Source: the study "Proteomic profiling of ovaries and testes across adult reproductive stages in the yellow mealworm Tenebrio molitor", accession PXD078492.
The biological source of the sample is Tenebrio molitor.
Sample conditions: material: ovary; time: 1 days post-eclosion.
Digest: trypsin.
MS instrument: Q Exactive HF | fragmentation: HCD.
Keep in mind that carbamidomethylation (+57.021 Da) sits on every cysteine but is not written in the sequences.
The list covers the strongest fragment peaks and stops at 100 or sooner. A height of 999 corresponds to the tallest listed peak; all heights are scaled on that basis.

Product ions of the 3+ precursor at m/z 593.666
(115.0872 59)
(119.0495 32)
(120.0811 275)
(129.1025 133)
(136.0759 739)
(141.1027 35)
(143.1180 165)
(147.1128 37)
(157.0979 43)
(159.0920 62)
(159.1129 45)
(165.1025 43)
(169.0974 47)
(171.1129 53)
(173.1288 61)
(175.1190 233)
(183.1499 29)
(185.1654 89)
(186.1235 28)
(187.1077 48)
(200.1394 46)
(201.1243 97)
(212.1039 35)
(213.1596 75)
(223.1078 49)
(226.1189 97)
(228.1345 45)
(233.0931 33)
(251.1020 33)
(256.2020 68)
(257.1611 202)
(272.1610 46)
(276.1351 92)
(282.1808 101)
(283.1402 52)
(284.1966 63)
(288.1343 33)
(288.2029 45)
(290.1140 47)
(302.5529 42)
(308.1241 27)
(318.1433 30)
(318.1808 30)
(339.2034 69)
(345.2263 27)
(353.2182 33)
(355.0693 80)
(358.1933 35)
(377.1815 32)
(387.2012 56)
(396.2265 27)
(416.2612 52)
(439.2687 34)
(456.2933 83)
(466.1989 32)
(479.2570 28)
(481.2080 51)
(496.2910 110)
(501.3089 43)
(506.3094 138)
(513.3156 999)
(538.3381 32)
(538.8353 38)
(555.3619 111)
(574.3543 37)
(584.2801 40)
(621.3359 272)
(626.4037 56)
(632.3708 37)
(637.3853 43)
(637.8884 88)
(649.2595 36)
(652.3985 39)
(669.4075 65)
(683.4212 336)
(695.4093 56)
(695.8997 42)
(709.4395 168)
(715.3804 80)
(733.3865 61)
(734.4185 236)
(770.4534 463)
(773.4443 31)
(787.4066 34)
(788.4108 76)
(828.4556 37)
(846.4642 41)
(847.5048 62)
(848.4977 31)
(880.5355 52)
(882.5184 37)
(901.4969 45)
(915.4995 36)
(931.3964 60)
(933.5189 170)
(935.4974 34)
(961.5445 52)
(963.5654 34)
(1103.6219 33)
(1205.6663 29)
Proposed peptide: LSVFQTGLYSGLPQLR [near certain, 99%]
Chemical formula: C82H131N21O23
Monoisotopic mass: 1777.9727 Da
Share of listed intensity explained: 58%
Cleavages seen: 11 of 15
Protein: Uncharacterized protein (GEV33_005291, A0A8J6HN71)
Organism: Tenebrio molitor
Observed mass: 1777.976 Da
Fragment matches:
F immonium	120.0811
Y immonium	136.0759
internal GL-CO	143.1180
internal SV-CO	159.1129
internal SV-H2O	169.0974
internal GL	171.1129
a(2)	173.1288
y(1)	175.1190
internal SV	187.1077
b(2)	201.1243
internal YS-CO	223.1078
internal PQ	226.1189
internal YS-H2O	233.0931
internal YS	251.1020
y(4)(2+)	257.1611
internal TGL	272.1610
internal FQ	276.1351
b(3)-H2O	282.1808
y(2)	288.2029
internal YSG-H2O	290.1140
internal YSG	308.1241
internal LPQ	339.2034
internal FQT	377.1815
internal GLPQ	396.2265
y(3)	416.2612
y(4)-NH3	496.2910
y(4)	513.3156
y(5)	626.4037
y(6)	683.4212
b(7)-H2O	715.3804
b(7)	733.3865
y(7)	770.4534
b(8)-H2O	828.4556
b(8)	846.4642
y(8)-H2O	915.4995
y(8)	933.5189
y(10)	1103.6219